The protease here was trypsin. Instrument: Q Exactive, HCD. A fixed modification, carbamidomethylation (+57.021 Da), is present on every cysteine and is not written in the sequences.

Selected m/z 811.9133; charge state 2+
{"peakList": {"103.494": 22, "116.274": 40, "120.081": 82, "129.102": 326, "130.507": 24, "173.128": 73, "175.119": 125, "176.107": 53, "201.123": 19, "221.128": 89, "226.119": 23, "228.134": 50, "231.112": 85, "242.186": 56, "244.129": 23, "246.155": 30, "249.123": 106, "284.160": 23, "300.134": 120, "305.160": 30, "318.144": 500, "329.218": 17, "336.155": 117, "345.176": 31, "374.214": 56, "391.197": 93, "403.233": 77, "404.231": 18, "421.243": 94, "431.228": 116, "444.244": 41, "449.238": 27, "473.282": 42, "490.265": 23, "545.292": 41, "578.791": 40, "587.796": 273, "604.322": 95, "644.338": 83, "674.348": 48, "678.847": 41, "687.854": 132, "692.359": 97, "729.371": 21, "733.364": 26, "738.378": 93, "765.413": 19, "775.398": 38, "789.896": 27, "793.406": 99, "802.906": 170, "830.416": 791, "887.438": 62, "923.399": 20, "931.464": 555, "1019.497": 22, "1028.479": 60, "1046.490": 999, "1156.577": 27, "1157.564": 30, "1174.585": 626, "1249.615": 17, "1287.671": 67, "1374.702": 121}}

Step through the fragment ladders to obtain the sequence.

Neutral precursor mass: 1621.812 Da, from m/z 811.9133 at charge 2+.

y series, C-terminal residue first, counted from water plus a proton (19.018):
y1 175.119: +156.101 = R
y2 246.155: +71.036 = A
y3 374.214: +128.059 = Q
y4 473.282: +99.068 = V
y5 604.322: +131.040 = M
y6 733.364: +129.042 = E
y7 830.416: +97.052 = P
y8 931.464: +101.048 = T
y9 1046.490: +115.026 = D
y10 1174.585: +128.095 = K
y11 1287.671: +113.086 = L/I
y12 1374.702: +87.031 = S
The whole peptide (MH+) lies 248.12 above the last y ion, matching a gap (could be F + T, in either order)

b series (read from the N-terminus; start 1.007, a proton):
b2 249.123: +248.116 = a gap (could be F + T, in either order)
b3 336.155: +87.032 = S
b4 449.238: +113.083 = L/I
b6 692.359: +243.121 = a gap (could be D + K, or R + S, in either order)
b7 793.406: +101.047 = T
b9 1019.497: +226.091 = a gap (could be E + P, in either order)
b11 1249.615: +230.118 = a gap (could be M + V, in either order)
What remains between the final b ion and the whole peptide (MH+, less water)? 355.19 = residues left unassigned

Together the steps give <gap 248.116>SLKDTPEMVQAR, with each open stretch written as its mass. L stands for leucine or isoleucine, which have the same mass.

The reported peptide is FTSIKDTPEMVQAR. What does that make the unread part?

The gap of 248.116 is FT, calculated 248.116.
Calculated mass 1621.813 Da; observed 1621.812 Da.

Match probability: 0.99
Peak annotations:
120.08	imm(F)
173.13	int SI-28
175.12	y1
201.12	int SI
221.13	a2
228.13	int VQ
231.11	b2-18
242.19	int IK
244.13	int KD
246.16	y2
249.12	b2
318.14	b3-18
329.22	int SIK
336.16	b3
345.18	int KDT
374.21	y3
421.24	a4
431.23	b4-18
444.24	int SIKD
449.24	b4
473.28	y4
578.79	y10-18^2
587.80	y10^2
604.32	y5
644.34	y11^2
674.35	b6-18
678.85	y12-18^2
687.85	y12^2
692.36	b6
729.37	y13-18^2
733.36	y6
738.38	y13^2
765.41	a7
775.40	b7-18
793.41	b7
802.91	precursor-18^2
830.42	y7
931.46	y8
1019.50	b9
1028.48	y9-18
1046.49	y9
1156.58	y10-18
1157.56	y10-17
1174.59	y10
1249.62	b11
1287.67	y11
1374.70	y12